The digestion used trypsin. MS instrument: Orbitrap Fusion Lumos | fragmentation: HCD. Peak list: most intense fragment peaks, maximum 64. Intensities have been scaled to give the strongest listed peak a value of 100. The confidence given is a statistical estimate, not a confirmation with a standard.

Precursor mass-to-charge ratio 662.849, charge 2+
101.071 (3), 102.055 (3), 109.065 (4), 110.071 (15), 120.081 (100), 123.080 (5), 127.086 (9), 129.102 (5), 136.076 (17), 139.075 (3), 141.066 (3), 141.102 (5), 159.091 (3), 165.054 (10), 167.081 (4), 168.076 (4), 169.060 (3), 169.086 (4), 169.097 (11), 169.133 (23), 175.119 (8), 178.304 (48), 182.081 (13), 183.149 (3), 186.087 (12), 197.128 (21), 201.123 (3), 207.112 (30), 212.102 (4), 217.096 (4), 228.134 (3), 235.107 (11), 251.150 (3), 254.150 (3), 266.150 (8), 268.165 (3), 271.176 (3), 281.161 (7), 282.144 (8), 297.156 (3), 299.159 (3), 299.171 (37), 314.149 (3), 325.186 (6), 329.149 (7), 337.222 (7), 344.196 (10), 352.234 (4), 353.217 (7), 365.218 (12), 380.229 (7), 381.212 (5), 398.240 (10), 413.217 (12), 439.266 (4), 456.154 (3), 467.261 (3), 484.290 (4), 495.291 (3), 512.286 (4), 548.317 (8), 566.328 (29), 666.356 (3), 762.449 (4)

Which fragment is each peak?
a1 = 101.071 | imm F = 120.081 | imm Y = 136.076 | int. PA-28 = 141.102 | b2-18 = 168.076 | b2-17 = 169.060 | int. PA = 169.097 | int. VP-28 = 169.133 | y1 = 182.081 | b2 = 186.087 | int. VP = 197.128 | int. FS-28 = 207.112 | int. FS-18 = 217.096 | int. FS = 235.107 | int. PAP = 266.150 | int. VPA = 268.165 | a3 = 271.176 | b3-18 = 281.161 | b3-17 = 282.144 | b3 = 299.171 | y2 = 329.149 | int. PVF = 344.196 | int. VPAP = 365.218 | b4-18 = 380.229 | b4-17 = 381.212 | b4 = 398.240 | b5 = 495.291 | int. PAPVF = 512.286 | b6-18 = 548.317 | b6 = 566.328 | b8 = 762.449

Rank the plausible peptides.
{"QGLVPAPVFSFY": "99%"}